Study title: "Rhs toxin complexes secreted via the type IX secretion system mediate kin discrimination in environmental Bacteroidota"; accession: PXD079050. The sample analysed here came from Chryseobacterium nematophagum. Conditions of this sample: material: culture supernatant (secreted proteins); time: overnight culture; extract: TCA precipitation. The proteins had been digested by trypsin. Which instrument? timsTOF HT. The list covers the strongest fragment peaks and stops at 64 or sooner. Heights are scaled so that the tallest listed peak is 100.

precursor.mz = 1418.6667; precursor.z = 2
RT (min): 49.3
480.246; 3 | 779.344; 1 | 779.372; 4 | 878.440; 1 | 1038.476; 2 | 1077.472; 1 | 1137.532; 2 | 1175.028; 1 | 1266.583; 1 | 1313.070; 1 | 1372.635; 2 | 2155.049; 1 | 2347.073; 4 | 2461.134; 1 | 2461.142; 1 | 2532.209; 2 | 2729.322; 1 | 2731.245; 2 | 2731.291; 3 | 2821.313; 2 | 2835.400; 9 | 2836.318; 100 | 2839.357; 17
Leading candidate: VIYNPSYEELYQAEVC[Carbamidomethyl]VGNQGFEK
P(correct): 90%
Formula: C127H186N30O42S
Precursor mass error: +4.5 ppm
Matched intensity: 72%
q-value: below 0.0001
Taxon: Chryseobacterium nematophagum
Stretches of unproven order: V1-Y3, P5-A13, G18-Q20, G21-K24
Fragment ions:
2836.318	precursor
2347.073	y20
779.372	y7
480.246	y4
1038.476	y9
1137.532	y10
2461.134	y21
878.440	y8
1266.583	y11